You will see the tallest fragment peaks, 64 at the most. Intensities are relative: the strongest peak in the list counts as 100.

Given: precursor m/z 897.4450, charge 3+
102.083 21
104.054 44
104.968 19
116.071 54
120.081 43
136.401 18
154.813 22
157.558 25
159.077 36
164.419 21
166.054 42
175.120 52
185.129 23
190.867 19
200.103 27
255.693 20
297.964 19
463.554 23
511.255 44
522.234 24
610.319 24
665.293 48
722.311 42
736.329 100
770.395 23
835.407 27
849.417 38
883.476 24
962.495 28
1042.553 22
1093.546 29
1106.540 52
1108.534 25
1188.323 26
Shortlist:
#1 ESIAQVAAISAADEEVGSLIAE[+14.0157]AM[+15.9949]ER (prob. 0.40)
#2 anything else (prob. 0.60)
Measured neutral mass: 2689.313 Da
Peaks accounted for:
102.083 21 ?
104.054 44 imm(M)
104.968 19 ?
116.071 54 ?
120.081 43 ?
136.401 18 ?
154.813 22 ?
157.558 25 ?
159.077 36 internal SA
164.419 21 ?
166.054 42 ?
175.120 52 y1
185.129 23 internal IA
190.867 19 ?
200.103 27 internal AQ
255.693 20 ?
297.964 19 ?
463.554 23 ?
511.255 44 b5-H2O
522.234 24 y4
610.319 24 b6-H2O
665.293 48 y5
722.311 42 ?
736.329 100 y6
770.395 23 b8
835.407 27 ?
849.417 38 y7
883.476 24 b9
962.495 28 y8
1042.553 22 y10-CH4SO
1093.546 29 ?
1106.540 52 y10
1108.534 25 ?
1188.323 26 ?

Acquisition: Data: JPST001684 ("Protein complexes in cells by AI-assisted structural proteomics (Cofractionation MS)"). Material from Bacillus subtilis subsp. subtilis str. 168 was analysed. Conditions of this sample: strain: 168. Enzyme used for proteolysis: trypsin. Measurements were performed with Q Exactive as the instrument.